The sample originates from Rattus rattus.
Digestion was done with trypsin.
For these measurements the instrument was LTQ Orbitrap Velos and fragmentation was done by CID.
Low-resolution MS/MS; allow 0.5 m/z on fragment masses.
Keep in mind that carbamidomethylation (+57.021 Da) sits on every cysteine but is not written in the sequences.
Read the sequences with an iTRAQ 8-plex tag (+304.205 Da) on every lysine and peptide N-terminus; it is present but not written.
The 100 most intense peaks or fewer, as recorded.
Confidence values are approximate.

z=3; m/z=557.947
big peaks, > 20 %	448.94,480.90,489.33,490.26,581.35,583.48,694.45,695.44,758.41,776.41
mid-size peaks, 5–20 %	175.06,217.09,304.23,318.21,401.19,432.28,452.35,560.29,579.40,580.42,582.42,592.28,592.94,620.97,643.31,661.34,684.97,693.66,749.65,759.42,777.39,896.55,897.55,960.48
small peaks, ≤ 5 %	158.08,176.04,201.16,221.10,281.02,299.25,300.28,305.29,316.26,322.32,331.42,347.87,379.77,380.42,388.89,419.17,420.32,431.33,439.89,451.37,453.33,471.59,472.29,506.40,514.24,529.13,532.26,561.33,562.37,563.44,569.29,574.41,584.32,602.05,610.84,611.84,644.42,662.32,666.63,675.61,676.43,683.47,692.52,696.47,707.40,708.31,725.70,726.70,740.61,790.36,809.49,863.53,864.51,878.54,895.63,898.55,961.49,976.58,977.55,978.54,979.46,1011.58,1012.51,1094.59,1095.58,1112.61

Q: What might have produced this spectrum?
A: FEIW[Oxidation]DTAGQER, high

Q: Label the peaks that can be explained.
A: 175.06 y1 | 304.23 y2 | 432.28 y3 | 489.33 y4 | 560.29 y5 | 661.34 y6 | 776.41 y7 | 388.89 y7^2 | 978.54 y8 | 452.35 b1 | 581.35 b2 | 694.45 b3 | 896.55 b4 | 448.94 b4^2 | 1011.58 b5 | 506.40 b5^2 | 592.28 b7^2 | 620.97 b8^2 | 684.97 b9^2 | 472.29 y4-NH3 | 643.31 y6-H2O | 758.41 y7-H2O | 379.77 y7-H2O^2 | 960.48 y8-H2O | 480.90 y8-H2O^2 | 1094.59 b6-H2O | 583.48 b7-H2O^2 | 453.33 b1 iso1 | 490.26 y4 iso1 | 561.33 y5 iso1 | 582.42 b2 iso1 | 644.42 y6-H2O iso1 | 662.32 y6 iso1 | 695.44 b3 iso1 | 777.39 y7 iso1 | 897.55 b4 iso1 | 979.46 y8 iso1 | 1012.51 b5 iso1 | 1095.58 b6-H2O iso1

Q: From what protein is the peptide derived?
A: Ras-related protein Rab-5A (Rab5a, M0RC99, Rattus norvegicus), residues 71 to 81; number of other genes with the same peptide: 3.